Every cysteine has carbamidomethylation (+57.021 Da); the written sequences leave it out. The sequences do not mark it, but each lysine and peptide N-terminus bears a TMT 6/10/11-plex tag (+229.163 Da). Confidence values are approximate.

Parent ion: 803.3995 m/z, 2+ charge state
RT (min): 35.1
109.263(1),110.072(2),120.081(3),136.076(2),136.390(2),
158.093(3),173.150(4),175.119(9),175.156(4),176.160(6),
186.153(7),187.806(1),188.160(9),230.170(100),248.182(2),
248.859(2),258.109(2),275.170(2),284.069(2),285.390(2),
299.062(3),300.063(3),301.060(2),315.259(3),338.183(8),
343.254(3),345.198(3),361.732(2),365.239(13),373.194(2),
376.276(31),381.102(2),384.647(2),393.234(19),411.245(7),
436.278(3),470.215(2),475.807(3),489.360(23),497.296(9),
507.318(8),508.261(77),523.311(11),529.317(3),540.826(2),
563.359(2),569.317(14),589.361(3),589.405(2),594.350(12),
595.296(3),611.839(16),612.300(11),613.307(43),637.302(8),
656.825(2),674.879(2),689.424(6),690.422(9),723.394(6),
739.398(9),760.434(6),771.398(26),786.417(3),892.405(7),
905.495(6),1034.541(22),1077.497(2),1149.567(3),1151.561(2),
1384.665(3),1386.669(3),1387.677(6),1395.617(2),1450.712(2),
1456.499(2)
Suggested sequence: YDEM[+15.9949]VESMK - high, 99%
Modified residues: oxidation on M4; Molecular formula: C63[13C]8H114N12[15N]2O23S2; Monoisotopic mass: 1604.7832 Da; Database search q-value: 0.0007; Source protein: 14-3-3 protein epsilon (Ywhae, P62259); Residues: 20-28
What each peak is: 136.076 -> immonium Y; 230.170 -> tag ion; 365.239 -> a1; 376.276 -> y1; 393.234 -> b1; 507.318 -> y2; 508.261 -> b2; 594.350 -> y3; 637.302 -> b3; 723.394 -> y4; 771.398 -> prec-CH4SO 2+; 905.495 -> y6-CH4SO; 1034.541 -> y7-CH4SO; 1149.567 -> y8-CH4SO

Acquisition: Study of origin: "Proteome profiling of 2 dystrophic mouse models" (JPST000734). Species: Mus musculus. Experimental condition: strain: C57BL/6 background; material: tibialis anterior muscle; health: mixed: healthy and Duchenne muscular dystrophy models; time: 80 weeks of age; multiplexed genotypes: wild type, mdx, mdx52 (3 mice each); fraction: IEF fraction 14. The peptides come from proteins digested with trypsin. These are HCD spectra acquired on Q Exactive.